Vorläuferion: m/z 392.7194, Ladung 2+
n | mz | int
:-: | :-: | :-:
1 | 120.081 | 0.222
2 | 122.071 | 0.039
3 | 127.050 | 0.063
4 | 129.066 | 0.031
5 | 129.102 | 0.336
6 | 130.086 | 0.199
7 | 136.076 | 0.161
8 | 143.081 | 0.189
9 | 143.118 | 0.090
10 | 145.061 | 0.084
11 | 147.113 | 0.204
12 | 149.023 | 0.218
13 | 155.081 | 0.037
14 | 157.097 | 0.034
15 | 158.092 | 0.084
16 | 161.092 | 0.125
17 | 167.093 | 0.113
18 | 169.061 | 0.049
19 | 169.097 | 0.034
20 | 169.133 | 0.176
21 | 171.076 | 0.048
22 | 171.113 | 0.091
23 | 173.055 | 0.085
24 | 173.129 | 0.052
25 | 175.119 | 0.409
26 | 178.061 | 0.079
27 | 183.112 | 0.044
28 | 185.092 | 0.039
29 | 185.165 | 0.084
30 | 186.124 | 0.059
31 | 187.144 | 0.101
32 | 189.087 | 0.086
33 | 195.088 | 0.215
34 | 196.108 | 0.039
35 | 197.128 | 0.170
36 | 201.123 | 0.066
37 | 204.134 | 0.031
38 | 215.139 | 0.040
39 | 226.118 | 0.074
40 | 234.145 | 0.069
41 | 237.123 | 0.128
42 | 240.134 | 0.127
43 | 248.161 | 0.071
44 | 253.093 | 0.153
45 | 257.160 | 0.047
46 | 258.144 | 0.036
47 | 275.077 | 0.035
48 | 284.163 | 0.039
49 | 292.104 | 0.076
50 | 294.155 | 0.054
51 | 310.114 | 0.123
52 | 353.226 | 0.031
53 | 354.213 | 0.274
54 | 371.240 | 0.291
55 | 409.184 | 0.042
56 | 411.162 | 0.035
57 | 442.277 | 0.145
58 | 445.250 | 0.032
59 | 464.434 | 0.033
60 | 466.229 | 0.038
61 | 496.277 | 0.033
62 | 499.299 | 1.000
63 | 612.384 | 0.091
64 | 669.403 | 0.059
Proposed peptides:
  DGLLNPR | 85%
  something unlisted | 15%
PTMs: none; Explained intensity: 25%; Bond coverage: 4 of 6; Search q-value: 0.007; Organism: Homo sapiens; Measured neutral mass: 783.424 Da; Order not shown by the fragments: L4-P6
Fragment annotation:
* 499.299 = y4
* 175.119 = y1
* 612.384 = y5
* 173.055 = b2
* 158.092 = y1-17
* 145.061 = a2
* 669.403 = y6
* 258.144 = a3

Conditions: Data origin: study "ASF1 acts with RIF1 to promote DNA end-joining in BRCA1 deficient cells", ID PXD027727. The analysed material came from Homo sapiens. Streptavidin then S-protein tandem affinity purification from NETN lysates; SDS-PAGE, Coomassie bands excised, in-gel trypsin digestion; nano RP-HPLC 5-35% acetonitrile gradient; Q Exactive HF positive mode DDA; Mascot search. The sample: strain: HEK293T; material: cells; genotype: overexpression of SFB-tagged ASF1B; treatment: bait: SFB-ASF1B; extract: tandem affinity purification. Proteins were proteolysed with trypsin. Fragmentation: HCD; instrument: Q Exactive HF.